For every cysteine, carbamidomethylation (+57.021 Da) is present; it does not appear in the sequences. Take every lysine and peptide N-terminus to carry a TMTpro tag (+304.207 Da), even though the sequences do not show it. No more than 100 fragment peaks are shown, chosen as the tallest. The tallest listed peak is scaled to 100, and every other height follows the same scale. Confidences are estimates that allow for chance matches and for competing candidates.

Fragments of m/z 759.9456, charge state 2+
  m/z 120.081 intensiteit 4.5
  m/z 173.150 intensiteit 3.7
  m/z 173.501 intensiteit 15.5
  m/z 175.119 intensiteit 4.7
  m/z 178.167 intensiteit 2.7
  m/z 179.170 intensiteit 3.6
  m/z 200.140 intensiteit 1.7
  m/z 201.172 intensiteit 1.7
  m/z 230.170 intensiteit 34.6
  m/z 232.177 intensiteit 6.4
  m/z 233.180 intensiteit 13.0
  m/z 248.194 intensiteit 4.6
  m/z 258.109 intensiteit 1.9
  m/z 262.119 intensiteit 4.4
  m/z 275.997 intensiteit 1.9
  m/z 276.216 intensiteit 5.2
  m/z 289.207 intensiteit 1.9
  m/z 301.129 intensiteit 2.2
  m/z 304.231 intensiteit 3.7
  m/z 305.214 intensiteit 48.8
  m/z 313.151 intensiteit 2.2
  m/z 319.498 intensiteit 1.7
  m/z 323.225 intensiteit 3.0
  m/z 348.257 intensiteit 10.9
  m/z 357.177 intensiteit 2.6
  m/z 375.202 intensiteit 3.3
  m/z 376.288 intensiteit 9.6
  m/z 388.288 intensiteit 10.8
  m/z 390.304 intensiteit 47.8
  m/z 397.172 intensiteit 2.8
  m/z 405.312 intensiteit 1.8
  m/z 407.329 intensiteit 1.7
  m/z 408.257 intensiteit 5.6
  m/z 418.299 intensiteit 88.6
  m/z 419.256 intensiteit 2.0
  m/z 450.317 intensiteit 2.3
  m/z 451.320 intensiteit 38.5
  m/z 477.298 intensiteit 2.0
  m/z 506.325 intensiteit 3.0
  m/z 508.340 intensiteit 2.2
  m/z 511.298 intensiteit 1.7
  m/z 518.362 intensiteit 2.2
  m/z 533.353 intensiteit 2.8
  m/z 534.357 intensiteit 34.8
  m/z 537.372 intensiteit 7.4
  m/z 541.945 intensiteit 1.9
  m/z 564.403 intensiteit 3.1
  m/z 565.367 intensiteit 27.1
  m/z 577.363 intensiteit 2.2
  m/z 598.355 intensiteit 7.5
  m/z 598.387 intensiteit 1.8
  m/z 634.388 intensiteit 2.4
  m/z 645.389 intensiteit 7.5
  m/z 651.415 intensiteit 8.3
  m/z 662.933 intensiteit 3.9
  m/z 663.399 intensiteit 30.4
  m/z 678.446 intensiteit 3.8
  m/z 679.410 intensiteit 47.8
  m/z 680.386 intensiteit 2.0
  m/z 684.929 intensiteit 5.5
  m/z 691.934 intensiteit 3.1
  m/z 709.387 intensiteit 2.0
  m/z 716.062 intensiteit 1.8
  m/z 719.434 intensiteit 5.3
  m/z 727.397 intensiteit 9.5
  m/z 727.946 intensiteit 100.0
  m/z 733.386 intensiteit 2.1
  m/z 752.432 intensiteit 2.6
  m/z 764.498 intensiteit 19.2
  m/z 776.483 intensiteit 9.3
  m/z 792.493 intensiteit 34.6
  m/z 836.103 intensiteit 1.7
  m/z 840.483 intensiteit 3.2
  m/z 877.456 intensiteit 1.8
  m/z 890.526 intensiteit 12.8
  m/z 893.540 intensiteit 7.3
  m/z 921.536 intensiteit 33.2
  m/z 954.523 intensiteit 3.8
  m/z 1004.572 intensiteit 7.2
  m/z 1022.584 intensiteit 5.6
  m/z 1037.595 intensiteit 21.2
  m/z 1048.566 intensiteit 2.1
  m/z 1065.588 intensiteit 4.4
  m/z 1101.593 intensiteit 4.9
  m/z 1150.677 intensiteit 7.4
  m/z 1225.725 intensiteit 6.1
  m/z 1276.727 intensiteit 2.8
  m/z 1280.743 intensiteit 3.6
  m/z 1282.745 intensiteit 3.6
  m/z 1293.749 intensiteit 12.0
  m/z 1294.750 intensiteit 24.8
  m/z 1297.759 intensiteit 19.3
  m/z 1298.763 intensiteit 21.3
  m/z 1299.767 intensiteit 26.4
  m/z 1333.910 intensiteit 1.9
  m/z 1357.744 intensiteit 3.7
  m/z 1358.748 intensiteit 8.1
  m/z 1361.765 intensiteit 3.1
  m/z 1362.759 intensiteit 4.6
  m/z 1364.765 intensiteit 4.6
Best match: IFNLEM[Oxidation]K, 0.40; or IFNLM[Oxidation]EK, 0.35; or something else, 0.25
Observed mass: 1517.877 Da
Assignments for the leading candidate: 120.081 imm F | 305.214 intact tag | 357.177 internal NLE | 375.202 internal FNL | 390.304 a1 | 418.299 b1 | 451.320 y1 | 534.357 y2-CH4SO | 537.372 a2 | 565.367 b2 | 598.355 y2 | 651.415 a3 | 663.399 y3-CH4SO | 679.410 b3 | 709.387 y3-H2O | 727.397 y3 | 727.946 precursor-CH4SO(2+) | 764.498 a4 | 776.483 y4-CH4SO | 792.493 b4 | 840.483 y4 | 890.526 y5-CH4SO | 893.540 a5 | 921.536 b5 | 954.523 y5 | 1004.572 b6-CH4SO | 1037.595 y6-CH4SO | 1101.593 y6

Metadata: Sample species: Rattus norvegicus. Proteolysis was carried out with trypsin. The spectra come from Orbitrap Fusion, and fragmentation was by HCD.